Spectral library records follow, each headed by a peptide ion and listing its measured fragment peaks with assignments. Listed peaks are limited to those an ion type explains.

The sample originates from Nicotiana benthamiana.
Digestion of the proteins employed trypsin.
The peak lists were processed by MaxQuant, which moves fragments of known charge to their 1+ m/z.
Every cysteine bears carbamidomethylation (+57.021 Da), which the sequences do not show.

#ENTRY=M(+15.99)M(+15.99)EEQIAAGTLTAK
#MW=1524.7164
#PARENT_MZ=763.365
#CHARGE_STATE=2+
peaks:
1525.716;100 [p+]
732.425;25 [y8+]
845.508;15 [y9+]
295.078;12 [b2+]
1231.651;12 [y12+]
661.388;11 [y7+]
1102.612;10 [y11+]
973.569;9 [y10+]
590.350;7 [y6+]
553.163;7 [b4+]
319.198;5 [y3+]
424.120;5 [b3+]
129.102;5 [y1-H2O+]
681.221;5 [b5+]
231.080;4 [b2-CH4SO+]
147.112;4 [y1+]
1213.640;4 [y12-H2O+]
360.122;3 [b3-CH4SO+]
794.304;3 [b6+]
218.150;3 [y2+]
956.537;3 [y10-NH3+]
865.344;2 [b7+]
489.165;2 [b4-CH4SO+]
432.282;2 [y4+]
215.139;2 [int. TL]
Probability correct: 99%